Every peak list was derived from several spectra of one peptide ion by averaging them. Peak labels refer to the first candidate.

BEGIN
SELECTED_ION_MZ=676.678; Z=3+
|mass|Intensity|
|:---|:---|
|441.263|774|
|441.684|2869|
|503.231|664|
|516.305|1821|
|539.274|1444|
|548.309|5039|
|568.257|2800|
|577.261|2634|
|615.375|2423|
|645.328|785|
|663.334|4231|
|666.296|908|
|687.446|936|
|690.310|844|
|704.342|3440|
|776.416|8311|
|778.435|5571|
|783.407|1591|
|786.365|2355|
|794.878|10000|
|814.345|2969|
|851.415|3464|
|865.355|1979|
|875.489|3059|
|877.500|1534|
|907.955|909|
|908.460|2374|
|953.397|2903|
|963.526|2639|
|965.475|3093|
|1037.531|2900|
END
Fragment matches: 548.309 = y4, 663.334 = y5, 776.416 = y6, 875.489 = y7, 503.231 = b4, 666.296 = b5, 441.684 = b7^2, 953.397 = b8, 577.261 = b10^2, 645.328 = y5-H2O, 568.257 = b10-H2O^2
Putative peptide: HLHDYESALSVLDPLYR, 0.99
Formula: C92H138N24O28
Calculated monoisotopic mass: 2027.0112 Da
Intensity explained: 39%
Backbone bonds with an ion: 8 of 16
Order not shown by the fragments: H1-D4, E6-S7, L9-S10, P14-R17

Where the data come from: Sample source (organism): Zea mays. Fragment ions were generated by CID.